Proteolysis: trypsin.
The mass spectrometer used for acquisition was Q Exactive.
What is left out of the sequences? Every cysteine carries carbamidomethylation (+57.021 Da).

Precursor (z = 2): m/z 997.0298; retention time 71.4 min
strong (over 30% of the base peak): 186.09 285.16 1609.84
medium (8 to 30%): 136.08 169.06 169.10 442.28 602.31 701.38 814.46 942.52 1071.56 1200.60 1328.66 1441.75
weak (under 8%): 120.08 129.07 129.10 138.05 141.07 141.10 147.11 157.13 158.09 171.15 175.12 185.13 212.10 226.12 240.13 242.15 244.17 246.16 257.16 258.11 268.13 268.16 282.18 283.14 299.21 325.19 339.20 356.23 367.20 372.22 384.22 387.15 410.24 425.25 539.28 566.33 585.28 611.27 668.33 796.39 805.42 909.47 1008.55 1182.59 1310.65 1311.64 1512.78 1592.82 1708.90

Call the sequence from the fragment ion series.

The precursor's neutral mass is 1992.045 Da, given m/z 997.0298 and charge 2+.

Reading from the C-terminal end, the y series starts at water plus a proton (19.018):
y1 175.12: +156.10 = R
y2 246.16: +71.04 = A
y4 442.28: +196.12 = maybe P + V; order not shown
y5 602.31: +160.03 = C(+57.02)
y6 701.38: +99.07 = V
y7 814.46: +113.08 = L/I
y8 942.52: +128.06 = Q
y9 1071.56: +129.04 = E
y10 1200.60: +129.04 = E
y11 1328.66: +128.06 = Q
y12 1441.75: +113.09 = L/I
y13 1512.78: +71.03 = A
y14 1609.84: +97.06 = P
y15 1708.90: +99.06 = V
Subtract the last y ion from the whole peptide (MH+): 284.15 = maybe Q + R; order not shown

b fragments, read from the N-terminus, starting with one proton (1.007):
b2 186.09: +185.08 = maybe A + N, or G + Q; order not shown
b3 285.16: +99.07 = V
b4 384.22: +99.06 = V

The steps fix <gap 185.08>VVPALQEEQLVC<gap 196.12>AR, where a mass stands for residues that they leave open. Any L could be I.

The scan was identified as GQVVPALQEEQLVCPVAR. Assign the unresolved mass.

- GQ: calculated 185.080, observed 185.08
- PV: calculated 196.121, observed 196.12
Total: 1992.046 Da calculated, 1992.045 Da from the precursor.

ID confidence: secure, 99%
Ion assignments: 1609.84 y14, 186.09 b2, 285.16 b3, 602.31 y5, 442.28 y4, 1328.66 y11, 1200.60 y10, 169.10 internal PA, 1071.56 y9, 942.52 y8, 169.06 b2-NH3, 701.38 y6, 1441.75 y12, 814.46 y7, 175.12 y1, 1512.78 y13, 282.18 internal PAL, 410.24 internal PALQ, 1311.64 y11-NH3, 141.10 internal PA-CO, 1708.90 y15, 384.22 b4, 539.28 internal PALQE, 242.15 internal LQ, 805.42 y14^2, 356.23 a4, 257.16 a3, 246.16 y2, 1592.82 y14-NH3, 1310.65 y11-H2O, 668.33 internal PALQEE, 585.28 y5-NH3, 268.13 b3-NH3, 185.13 internal AL, 157.13 internal AL-CO, 425.25 y4-NH3, 258.11 internal QE, 158.09 a2, 387.15 internal QEE, 367.20 b4-NH3, 1182.59 y10-H2O